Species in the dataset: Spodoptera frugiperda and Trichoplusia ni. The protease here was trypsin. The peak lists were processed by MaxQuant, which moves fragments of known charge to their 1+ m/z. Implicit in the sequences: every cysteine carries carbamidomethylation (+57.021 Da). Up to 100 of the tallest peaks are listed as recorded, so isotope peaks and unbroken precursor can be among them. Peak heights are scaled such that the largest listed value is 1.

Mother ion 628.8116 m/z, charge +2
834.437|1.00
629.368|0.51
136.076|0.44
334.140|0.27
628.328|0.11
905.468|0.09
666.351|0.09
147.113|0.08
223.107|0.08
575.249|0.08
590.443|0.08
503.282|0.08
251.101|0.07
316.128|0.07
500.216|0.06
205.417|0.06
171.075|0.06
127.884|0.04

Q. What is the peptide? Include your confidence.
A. YSTAPAYENIK, probability 99%

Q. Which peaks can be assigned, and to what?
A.
- y(7), 834.437
- imm Y, 136.076
- b(3)-H2O, 334.140
- y(8), 905.468
- y(5), 666.351
- y(1), 147.113
- a(2), 223.107
- int PAYEN, 575.249
- y(4), 503.282
- b(2), 251.101

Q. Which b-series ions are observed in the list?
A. b2.